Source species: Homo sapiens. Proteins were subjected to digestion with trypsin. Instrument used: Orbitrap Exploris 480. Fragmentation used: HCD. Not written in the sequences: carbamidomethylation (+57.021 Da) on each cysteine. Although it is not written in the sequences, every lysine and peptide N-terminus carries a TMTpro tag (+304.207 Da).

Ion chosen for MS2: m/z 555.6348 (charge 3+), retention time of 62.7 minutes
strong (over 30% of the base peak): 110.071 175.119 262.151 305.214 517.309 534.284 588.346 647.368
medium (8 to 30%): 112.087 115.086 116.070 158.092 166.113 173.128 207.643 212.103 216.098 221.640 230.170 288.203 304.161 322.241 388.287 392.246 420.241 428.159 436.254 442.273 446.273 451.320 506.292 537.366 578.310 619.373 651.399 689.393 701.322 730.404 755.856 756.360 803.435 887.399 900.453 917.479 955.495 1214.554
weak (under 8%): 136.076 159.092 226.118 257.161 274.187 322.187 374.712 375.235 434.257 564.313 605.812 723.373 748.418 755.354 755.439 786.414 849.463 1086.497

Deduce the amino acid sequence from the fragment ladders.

Since the precursor at m/z 555.6348 has charge 3+, its neutral mass is 1663.883 Da.

Take water plus a proton (19.018) as the start and read the y series from the C-terminus:
y1 175.119: +156.101 = R
y2 274.187: +99.068 = V
y3 375.235: +101.048 = T
y4 446.273: +71.038 = A
y5 517.309: +71.036 = A
y6 588.346: +71.037 = A
y7 689.393: +101.047 = T
y8 803.435: +114.042 = N
y9 917.479: +114.044 = N
Whole peptide (MH+) minus the last y ion: 747.41 = unidentified residues

Reading the b ions from the N-terminus, with a proton (1.007) as the start:
b1 420.241: +419.234 = D with the terminal +304.21
b2 534.284: +114.043 = N
b3 647.368: +113.084 = L/I
b4 748.418: +101.050 = T

DNITNNTAAATVR is the matched peptide, and its calculated mass is 1663.881 Da. These steps cannot tell L from I.

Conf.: 99%
Matched peaks:
b2 534.284
y1 175.119
y6 588.346
b3 647.368
tag ion 305.214
y5 517.309
b1 420.241
y1-17 158.092
a3 619.373
imm R-17 112.087
y7 689.393
a1 392.246
y4 446.273
a2 506.292
y9 917.479
y8 803.435
int(TN) 216.098
y9-17 900.453
b4-18 730.404
y8-17 786.414
y2-17 257.161
b4 748.418
y3 375.235
y2 274.187